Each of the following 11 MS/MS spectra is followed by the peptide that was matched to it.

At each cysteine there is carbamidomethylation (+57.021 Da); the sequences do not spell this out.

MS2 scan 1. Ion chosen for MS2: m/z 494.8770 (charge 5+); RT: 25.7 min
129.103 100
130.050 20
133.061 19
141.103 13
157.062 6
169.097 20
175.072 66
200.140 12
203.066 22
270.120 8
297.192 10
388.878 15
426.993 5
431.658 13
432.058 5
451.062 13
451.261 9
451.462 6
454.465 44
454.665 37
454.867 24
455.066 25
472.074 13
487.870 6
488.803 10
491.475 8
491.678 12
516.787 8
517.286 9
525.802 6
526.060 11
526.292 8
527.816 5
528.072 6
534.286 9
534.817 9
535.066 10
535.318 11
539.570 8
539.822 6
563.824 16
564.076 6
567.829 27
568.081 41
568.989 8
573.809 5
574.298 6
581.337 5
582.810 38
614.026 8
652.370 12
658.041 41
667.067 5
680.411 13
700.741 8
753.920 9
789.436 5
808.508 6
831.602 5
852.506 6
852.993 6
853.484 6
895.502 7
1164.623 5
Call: DSPAKPAVKANVKPTKSREPVHN
Probability: 90%
Monoisotopic mass: 2469.3452 Da
Backbone bonds with an ion: 9 of 22
Species: Trichoplusia ni
Peaks accounted for: y(1) at 133.061, y(2) at 270.120, y(9)(2+) at 534.286, y(10) at 1164.623, y(10)(2+) at 582.810, y(10)(3+) at 388.878, y(14)(3+) at 526.292, y(15)(3+) at 568.989, y(18)(3+) at 658.041, y(19)(3+) at 700.741, y(21)(5+) at 454.465, b(2) at 203.066, y(10)-18(2+) at 573.809, y(10)-17(2+) at 574.298, a(2) at 175.072, parent-17(5+) at 491.475, int. PAK at 297.192, y(21)(5+) isotope at 454.665, y(21)(5+) 2nd isotope at 454.867, y(21)(5+) 3rd isotope at 455.066, parent-17(5+) isotope at 491.678

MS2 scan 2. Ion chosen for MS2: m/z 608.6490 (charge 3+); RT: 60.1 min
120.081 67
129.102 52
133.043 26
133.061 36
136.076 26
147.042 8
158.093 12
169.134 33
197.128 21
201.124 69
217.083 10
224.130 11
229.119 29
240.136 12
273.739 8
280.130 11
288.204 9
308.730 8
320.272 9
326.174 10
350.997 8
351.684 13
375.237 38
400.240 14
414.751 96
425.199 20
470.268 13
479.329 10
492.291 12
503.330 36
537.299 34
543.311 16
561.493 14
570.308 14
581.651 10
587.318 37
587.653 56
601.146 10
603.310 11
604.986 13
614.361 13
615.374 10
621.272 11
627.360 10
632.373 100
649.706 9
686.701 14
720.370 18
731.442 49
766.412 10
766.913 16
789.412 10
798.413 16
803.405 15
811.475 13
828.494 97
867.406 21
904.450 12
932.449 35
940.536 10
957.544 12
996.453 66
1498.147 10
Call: DLFRSTM(ox)EPVEKSLR
Probability: 99%
Monoisotopic mass: 1822.9247 Da
Backbone bonds with an ion: 11 of 14
Peaks accounted for: y(2) at 288.204, y(3) at 375.237, y(4) at 503.330, y(5) at 632.373, y(6) at 731.442, y(7) at 828.494, y(7)(2+) at 414.751, y(8) at 957.544, y(10)(2+) at 603.310, y(13)(2+) at 798.413, y(14)(3+) at 570.308, b(2) at 229.119, b(6) at 720.370, b(7) at 867.406, b(8) at 996.453, y(1)-17 at 158.093, y(5)-18 at 614.361, y(7)-17 at 811.475, y(8)-18(2+) at 470.268, y(13)-64(2+) at 766.412, y(13)-18(2+) at 789.412, b(6)-18(2+) at 351.684, b(7)-64 at 803.405, b(7)-18(2+) at 425.199, b(8)-64 at 932.449, a(2) at 201.124, parent-64(3+) at 587.318, int. PV-28 at 169.134, int. PV at 197.128, int. EPV at 326.174, immonium F at 120.081, parent-64(3+) isotope at 587.653, y(13)-64(2+) isotope at 766.913

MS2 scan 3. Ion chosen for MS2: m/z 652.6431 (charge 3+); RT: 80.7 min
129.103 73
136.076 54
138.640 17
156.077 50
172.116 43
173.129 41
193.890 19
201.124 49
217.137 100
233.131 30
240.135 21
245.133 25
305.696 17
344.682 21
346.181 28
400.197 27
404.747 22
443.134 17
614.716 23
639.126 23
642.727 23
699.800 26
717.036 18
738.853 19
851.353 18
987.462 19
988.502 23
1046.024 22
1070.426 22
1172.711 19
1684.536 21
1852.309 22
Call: MITVLNTIDTGHEDM(ox)IH
Probability: 90%
Monoisotopic mass: 1954.9128 Da
Backbone bonds with an ion: 5 of 16
Species: Trichoplusia ni
Peaks accounted for: y(1) at 156.077, y(9) at 1070.426, y(12)(2+) at 699.800, b(2) at 245.133, b(3) at 346.181, a(2) at 217.137

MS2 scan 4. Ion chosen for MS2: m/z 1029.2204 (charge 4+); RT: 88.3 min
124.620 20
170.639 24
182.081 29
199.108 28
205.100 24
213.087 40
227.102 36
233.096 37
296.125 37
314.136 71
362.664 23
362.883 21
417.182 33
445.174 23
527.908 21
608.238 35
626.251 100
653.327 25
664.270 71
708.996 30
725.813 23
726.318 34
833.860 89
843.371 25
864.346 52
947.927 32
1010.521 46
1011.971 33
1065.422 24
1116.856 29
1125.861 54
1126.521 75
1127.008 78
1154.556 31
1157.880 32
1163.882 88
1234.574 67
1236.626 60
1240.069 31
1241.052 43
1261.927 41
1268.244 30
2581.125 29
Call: DRNYDAENSKQEFSPLQTEPEPVAETRNELPDTMY
Probability: 90%
Monoisotopic mass: 4112.8545 Da
Backbone bonds with an ion: 11 of 34
Species: Trichoplusia ni
Peaks accounted for: y(1) at 182.081, y(5) at 626.251, b(5) at 664.270, b(7) at 864.346, b(9) at 1065.422, b(12)(2+) at 725.813, b(16)(2+) at 947.927, b(17)(2+) at 1011.971, b(19)(2+) at 1127.008, b(21)(2+) at 1240.069, b(29)(3+) at 1125.861, y(5)-18 at 608.238, b(14)-18(2+) at 833.860, int. PDT-18 at 296.125, int. PDT at 314.136, int. PDTM at 445.174, b(12)(2+) isotope at 726.318

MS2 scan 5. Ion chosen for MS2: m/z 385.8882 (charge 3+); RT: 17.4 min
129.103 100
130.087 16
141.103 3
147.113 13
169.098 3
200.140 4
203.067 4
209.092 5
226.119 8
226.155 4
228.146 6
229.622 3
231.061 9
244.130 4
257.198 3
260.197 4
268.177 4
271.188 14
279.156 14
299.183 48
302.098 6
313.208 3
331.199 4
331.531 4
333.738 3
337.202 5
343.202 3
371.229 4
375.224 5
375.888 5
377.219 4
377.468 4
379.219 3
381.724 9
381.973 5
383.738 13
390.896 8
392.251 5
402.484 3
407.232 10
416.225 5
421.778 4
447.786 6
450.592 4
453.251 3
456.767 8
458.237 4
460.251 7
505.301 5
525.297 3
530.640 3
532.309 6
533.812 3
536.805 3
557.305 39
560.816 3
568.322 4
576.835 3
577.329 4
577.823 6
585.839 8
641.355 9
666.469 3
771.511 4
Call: DKVGAKPGREV
Probability: 99%
Monoisotopic mass: 1154.6408 Da
Backbone bonds with an ion: 5 of 10
Species: Trichoplusia ni
Peaks accounted for: y(4) at 460.251, y(5) at 557.305, y(5)(2+) at 279.156, y(8)(2+) at 407.232, y(9)(2+) at 456.767, b(2) at 244.130, b(8)(2+) at 377.219, b(2)-18 at 226.119, b(5)-18 at 453.251

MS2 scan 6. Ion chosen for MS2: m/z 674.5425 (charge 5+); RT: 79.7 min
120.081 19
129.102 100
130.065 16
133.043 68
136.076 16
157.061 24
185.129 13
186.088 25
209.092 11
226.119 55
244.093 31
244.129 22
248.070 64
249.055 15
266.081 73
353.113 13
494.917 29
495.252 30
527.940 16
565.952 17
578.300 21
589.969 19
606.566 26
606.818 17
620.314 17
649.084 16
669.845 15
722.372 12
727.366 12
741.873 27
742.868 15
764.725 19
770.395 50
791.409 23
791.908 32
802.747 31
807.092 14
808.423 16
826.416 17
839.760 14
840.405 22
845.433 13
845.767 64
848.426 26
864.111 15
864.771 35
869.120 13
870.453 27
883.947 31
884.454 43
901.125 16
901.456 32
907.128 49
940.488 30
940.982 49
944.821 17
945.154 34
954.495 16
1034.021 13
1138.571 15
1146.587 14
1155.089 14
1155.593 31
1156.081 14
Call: DKPIKSFQGHTNEVNAIKWDPQGQLLASCS
Probability: 90%
Monoisotopic mass: 3367.6619 Da
Backbone bonds with an ion: 13 of 29
Species: Trichoplusia ni
Peaks accounted for: y(2) at 266.081, y(3) at 353.113, b(2) at 244.129, b(13)(2+) at 741.873, b(13)(3+) at 494.917, b(14)(2+) at 791.409, b(14)(3+) at 527.940, b(15)(2+) at 848.426, b(15)(3+) at 565.952, b(16)(2+) at 883.947, b(17)(2+) at 940.488, b(20)(2+) at 1155.089, b(20)(3+) at 770.395, b(21)(3+) at 802.747, b(22)(3+) at 845.433, b(24)(3+) at 907.128, b(25)(3+) at 944.821, y(2)-18 at 248.070, b(2)-18 at 226.119, immonium F at 120.081, immonium C(cam) at 133.043, b(13)(3+) isotope at 495.252, b(14)(2+) isotope at 791.908, b(16)(2+) isotope at 884.454, b(17)(2+) isotope at 940.982, b(25)(3+) isotope at 945.154, b(20)(2+) isotope at 1155.593

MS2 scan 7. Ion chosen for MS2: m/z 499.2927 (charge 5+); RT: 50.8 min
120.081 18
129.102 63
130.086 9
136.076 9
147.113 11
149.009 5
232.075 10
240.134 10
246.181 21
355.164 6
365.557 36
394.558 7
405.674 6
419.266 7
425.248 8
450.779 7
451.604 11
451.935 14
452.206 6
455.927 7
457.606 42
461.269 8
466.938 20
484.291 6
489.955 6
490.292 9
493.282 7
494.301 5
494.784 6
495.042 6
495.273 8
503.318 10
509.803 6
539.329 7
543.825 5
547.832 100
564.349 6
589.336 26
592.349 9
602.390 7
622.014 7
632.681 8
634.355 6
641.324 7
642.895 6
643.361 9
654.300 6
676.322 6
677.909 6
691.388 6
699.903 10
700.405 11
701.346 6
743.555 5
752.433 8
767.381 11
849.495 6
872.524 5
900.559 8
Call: DKEKAEKLKQSLPPGLQVKEVK
Probability: 90%
Monoisotopic mass: 2491.4374 Da
Backbone bonds with an ion: 8 of 21
Species: Trichoplusia ni
Peaks accounted for: y(1) at 147.113, y(2) at 246.181, y(4) at 503.318, y(5) at 602.390, y(8) at 900.559, y(8)(2+) at 450.779, y(10)(2+) at 547.832, y(10)(3+) at 365.557, b(6) at 701.346, b(11)(2+) at 643.361, b(12)(2+) at 699.903, b(12)(3+) at 466.938, y(1)-18 at 129.102, y(1)-17 at 130.086, b(3)-18 at 355.164, b(11)-18(2+) at 634.355, b(12)-17(2+) at 691.388, int. PPGLQV at 592.349, b(12)(2+) isotope at 700.405

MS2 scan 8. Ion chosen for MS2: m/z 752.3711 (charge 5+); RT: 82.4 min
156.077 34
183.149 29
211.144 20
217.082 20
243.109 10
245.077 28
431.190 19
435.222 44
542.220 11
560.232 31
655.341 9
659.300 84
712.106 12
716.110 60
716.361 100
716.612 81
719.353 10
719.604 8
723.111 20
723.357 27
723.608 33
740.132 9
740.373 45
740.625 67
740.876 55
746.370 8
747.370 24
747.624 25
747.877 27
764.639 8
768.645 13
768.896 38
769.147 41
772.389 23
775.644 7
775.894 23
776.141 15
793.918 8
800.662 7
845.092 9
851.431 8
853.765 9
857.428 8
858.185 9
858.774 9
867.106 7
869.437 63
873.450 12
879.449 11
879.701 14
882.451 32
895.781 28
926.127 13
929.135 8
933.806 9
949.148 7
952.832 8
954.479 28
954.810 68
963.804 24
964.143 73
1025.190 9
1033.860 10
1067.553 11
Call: DEACEQGVREAERLVQRKEFKGCIPIVETSSH
Probability: 90%
Monoisotopic mass: 3756.8312 Da
Backbone bonds with an ion: 9 of 31
Species: Trichoplusia ni
Peaks accounted for: y(1) at 156.077, y(2) at 243.109, y(4) at 431.190, y(5) at 560.232, y(6) at 659.300, y(7) at 772.389, y(8) at 869.437, y(8)(2+) at 435.222, b(2) at 245.077, b(21)(3+) at 853.765, b(24)(3+) at 963.804, b(26)(3+) at 1033.860, y(5)-18 at 542.220, y(8)-18 at 851.431, y(12)-18(2+) at 655.341, y(15)-18(2+) at 857.428, a(2) at 217.082, b(24)(3+) isotope at 964.143

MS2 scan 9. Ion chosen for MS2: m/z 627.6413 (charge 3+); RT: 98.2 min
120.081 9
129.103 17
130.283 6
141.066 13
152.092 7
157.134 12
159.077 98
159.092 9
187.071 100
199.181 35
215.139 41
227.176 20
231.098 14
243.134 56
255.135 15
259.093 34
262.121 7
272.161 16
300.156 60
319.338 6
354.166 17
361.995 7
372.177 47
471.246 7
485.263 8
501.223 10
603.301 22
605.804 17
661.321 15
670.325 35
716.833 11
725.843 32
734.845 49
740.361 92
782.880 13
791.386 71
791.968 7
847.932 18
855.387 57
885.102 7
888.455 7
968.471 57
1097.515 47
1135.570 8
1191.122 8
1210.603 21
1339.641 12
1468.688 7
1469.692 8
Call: DALLEELELDHRANGW
Probability: 99%
Monoisotopic mass: 1879.9064 Da
Backbone bonds with an ion: 11 of 15
Peaks accounted for: y(2) at 262.121, y(5) at 603.301, y(6) at 740.361, y(7) at 855.387, y(8) at 968.471, y(9) at 1097.515, y(10) at 1210.603, y(10)(2+) at 605.804, y(11) at 1339.641, y(11)(2+) at 670.325, y(12) at 1468.688, y(12)(2+) at 734.845, y(13)(2+) at 791.386, y(14)(2+) at 847.932, b(2) at 187.071, b(3) at 300.156, y(11)-18(2+) at 661.321, y(12)-18(2+) at 725.843, y(13)-17(2+) at 782.880, a(2) at 159.077, a(3) at 272.161, int. LL-28 at 199.181, int. LE-28 at 215.139, int. LL at 227.176, int. EE-28 at 231.098, int. LE at 243.134, int. EE at 259.093, int. LEE-18 at 354.166, int. LEE at 372.177, int. LELD at 471.246, int. LLEE at 485.263, int. EELE at 501.223, immonium W at 159.092, y(12) isotope at 1469.692

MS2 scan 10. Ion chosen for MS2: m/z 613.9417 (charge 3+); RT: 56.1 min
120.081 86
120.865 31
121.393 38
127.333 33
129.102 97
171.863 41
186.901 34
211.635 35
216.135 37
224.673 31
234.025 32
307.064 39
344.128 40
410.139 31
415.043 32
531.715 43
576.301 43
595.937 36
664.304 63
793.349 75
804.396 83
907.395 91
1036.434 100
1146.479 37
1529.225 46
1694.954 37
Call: DSRASFENEPMDLSKN
Probability: 90%
Monoisotopic mass: 1838.8105 Da
Backbone bonds with an ion: 5 of 15
Species: Trichoplusia ni
Peaks accounted for: y(5) at 576.301, y(7) at 804.396, b(6) at 664.304, b(7) at 793.349, b(8) at 907.395, b(9) at 1036.434, int. SK at 216.135, int. PMD at 344.128, immonium F at 120.081

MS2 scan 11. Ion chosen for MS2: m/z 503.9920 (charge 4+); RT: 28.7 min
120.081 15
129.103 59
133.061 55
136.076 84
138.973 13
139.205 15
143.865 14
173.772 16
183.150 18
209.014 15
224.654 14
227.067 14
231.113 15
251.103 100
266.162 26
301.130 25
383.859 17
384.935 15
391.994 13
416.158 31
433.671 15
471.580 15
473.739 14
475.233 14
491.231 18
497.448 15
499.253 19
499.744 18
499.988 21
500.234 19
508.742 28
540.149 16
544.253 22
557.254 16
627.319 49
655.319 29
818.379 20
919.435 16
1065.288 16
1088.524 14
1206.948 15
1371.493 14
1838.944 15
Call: DYHKPIENPTYHKEQN
Probability: 90%
Monoisotopic mass: 2011.9388 Da
Backbone bonds with an ion: 8 of 15
Species: Trichoplusia ni
Peaks accounted for: y(1) at 133.061, y(5) at 655.319, y(6) at 818.379, y(7) at 919.435, y(8)(2+) at 508.742, y(15)(4+) at 475.233, b(3) at 416.158, b(4) at 544.253, y(8)-17(2+) at 500.234, y(9)-17(2+) at 557.254, a(2) at 251.103, int. HK at 266.162, int. YH at 301.130, immonium Y at 136.076

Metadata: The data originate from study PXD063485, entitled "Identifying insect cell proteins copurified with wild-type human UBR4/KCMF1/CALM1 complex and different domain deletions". Origin (species): Trichoplusia ni. Experimental condition: strain: High Five cells; material: purified recombinant human UBR4/KCMF1/CALM1 complex with copurified insect proteins; extract: HisTrap affinity and size-exclusion purification. Proteolytic enzyme: Asp-N. Spectra were recorded on Orbitrap Exploris 480 using HCD fragmentation.